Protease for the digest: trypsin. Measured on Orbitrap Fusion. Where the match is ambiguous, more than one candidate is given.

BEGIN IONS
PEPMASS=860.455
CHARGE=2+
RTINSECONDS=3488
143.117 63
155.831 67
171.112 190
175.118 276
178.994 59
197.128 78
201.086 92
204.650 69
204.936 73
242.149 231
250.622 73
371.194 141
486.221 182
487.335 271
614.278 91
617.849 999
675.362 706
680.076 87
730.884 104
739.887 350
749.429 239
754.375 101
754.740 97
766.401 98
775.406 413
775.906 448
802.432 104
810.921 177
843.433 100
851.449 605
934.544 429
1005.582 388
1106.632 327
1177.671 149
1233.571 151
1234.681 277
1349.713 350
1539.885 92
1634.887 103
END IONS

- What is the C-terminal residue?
  Arginine, R.

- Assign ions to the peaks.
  {"175.12": "y1 +R", "487.34": "y4 +LAK", "749.43": "y6 +FD", "934.54": "y8 +GK", "1005.58": "y9 +A", "1106.63": "y10 +T", "1177.67": "y11 +A", "1234.68": "y12 +G", "617.85": "y12^2", "1349.71": "y13 +N[+0.9840]", "675.36": "y13^2", "739.89": "y14^2 +E", "775.41": "y15^2 +A", "810.92": "y16^2 +A", "171.11": "b2 +VA", "242.15": "b3 +A", "371.19": "b4 +E", "486.22": "b5 +N[+0.9840]", "614.28": "b7 +GA", "1233.57": "b13", "730.88": "y14-H2O^2", "766.40": "y15-H2O^2", "143.12": "a2", "851.45": "prec-H2O^2", "201.09": "internal AE", "775.91": "y15^2 M+1"}

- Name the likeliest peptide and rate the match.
  VAAEN[+0.9840]GATAGKFDLAKR (confidence 99%)

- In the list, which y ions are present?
  y1, y4, y6, y8, y9, y10, y11, y12, y13, y14, y15 and y16.

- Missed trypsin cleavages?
  Number missed: 2, directly after K11 and K16.

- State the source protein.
  NADH peroxidase (ABID13_001889, A0A3E2VDV0, Enterocloster citroniae), residues 129 to 145; number of other genes with the same peptide: 5.